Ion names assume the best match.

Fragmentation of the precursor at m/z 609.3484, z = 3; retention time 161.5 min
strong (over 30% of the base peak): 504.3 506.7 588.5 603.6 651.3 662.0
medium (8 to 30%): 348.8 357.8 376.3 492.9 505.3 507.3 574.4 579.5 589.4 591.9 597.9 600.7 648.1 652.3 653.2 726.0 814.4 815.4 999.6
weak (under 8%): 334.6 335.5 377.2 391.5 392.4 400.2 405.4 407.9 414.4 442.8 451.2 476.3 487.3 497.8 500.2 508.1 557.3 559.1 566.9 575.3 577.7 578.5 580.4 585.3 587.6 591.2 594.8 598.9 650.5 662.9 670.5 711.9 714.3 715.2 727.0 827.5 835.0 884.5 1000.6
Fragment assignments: y1 376.3, y2 504.3, y3 651.3, y4 814.4, y6 999.6, b2 476.3, b4^2+ 357.8, b5 827.5, b5^2+ 414.4, b6 884.5, b6^2+ 442.8, b7^2+ 506.7, b8^2+ 588.5, b9^2+ 662.0, b10^2+ 726.0, y2-NH3 487.3, b8-H2O^2+ 579.5, precursor-H2O^3+ 603.6, y1 isotope 377.2, y2 isotope 505.3, y3 isotope 652.3, y4 isotope 815.4, y6 isotope 1000.6
Suggested sequence: [TMT6plex]-VFHTLGQYFQK[TMT6plex] - 0.99
PTMs: a TMT 6/10/11-plex tag on the N-terminus and a TMT 6/10/11-plex tag on K11
Elemental formula: C82[13C]8H134N18[15N]2O20
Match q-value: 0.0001
Protein match: Transmembrane glycoprotein NMB (Gpnmb, Q6P7C7)
Position in protein: 176-186
Protein's organism: Rattus norvegicus
Measured neutral mass: 1825.023 Da
Residues whose order the peaks leave open: V1-F2, H3-T4

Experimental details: Origin (species): Rattus norvegicus. Sample conditions: strain: Han Wistar (RjHan:WI); time: 12 weeks on diet; diet: CDAA and CSAA animals mixed in one TMT plex. Peptides were produced with trypsin as the protease. Fragmentation by CID; spectra measured on Orbitrap Fusion Lumos. Fragments were measured at unit resolution, so match them within 0.5 m/z.